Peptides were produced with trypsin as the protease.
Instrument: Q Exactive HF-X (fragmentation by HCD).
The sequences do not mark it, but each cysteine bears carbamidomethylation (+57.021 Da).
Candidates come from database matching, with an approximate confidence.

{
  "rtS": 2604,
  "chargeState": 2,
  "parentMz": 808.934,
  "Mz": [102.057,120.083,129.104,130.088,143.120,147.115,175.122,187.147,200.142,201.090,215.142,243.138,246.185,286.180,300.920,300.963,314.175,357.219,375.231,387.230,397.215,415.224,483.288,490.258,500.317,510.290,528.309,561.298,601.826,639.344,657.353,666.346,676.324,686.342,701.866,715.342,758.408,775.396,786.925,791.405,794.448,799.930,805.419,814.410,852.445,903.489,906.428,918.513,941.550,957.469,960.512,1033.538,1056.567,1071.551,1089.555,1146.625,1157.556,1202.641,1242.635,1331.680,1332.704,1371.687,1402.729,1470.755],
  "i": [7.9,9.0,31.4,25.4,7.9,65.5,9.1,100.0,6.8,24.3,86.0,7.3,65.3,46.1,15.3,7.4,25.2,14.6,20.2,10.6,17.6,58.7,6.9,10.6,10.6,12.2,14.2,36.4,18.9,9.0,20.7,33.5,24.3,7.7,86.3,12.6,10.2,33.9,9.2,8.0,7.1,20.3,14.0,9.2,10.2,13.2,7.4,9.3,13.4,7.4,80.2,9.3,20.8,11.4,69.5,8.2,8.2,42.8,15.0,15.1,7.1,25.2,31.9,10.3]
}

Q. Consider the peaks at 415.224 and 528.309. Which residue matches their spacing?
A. The match is leucine or isoleucine (L/I): gap 113.085, residue mass 113.084.

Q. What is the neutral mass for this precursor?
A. It comes to 1615.853 Da, via (m/z − 1.00728) × 2.

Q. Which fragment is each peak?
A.
y(1)+ 147.115
y(2)+ 246.185
y(3)+ 375.231
y(4)+ 490.258
y(5)+ 561.298
y(6)+ 676.324
y(7)+ 775.396
y(8)+ 903.489
y(9)+ 960.512
y(10)+ 1089.555
y(11)+ 1202.641
y(11)++ 601.826
y(12)+ 1331.680
y(12)++ 666.346
y(13)+ 1402.729
y(13)++ 701.866
y(14)++ 758.408
b(2)+ 215.142
b(3)+ 286.180
b(4)+ 415.224
b(5)+ 528.309
b(6)+ 657.353
b(9)+ 941.550
b(10)+ 1056.567
b(12)+ 1242.635
b(13)+ 1371.687
b(13)++ 686.342
b(14)+ 1470.755
y(1)-H2O+ 129.104
y(1)-NH3+ 130.088
y(3)-H2O+ 357.219
y(10)-H2O+ 1071.551
b(4)-H2O+ 397.215
b(6)-H2O+ 639.344
a(2)+ 187.147
a(4)+ 387.230
a(5)+ 500.317
parent-H2O++ 799.930
internal-AE 201.090
internal-EL 243.138
internal-LAE 314.175
imm(E) 102.057

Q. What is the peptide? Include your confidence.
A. TLAELEGKVDADEVK, probability 99%

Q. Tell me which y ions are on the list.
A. y1, y2, y3, y4, y5, y6, y7, y8, y9, y10, y11, y12, y13 and y14.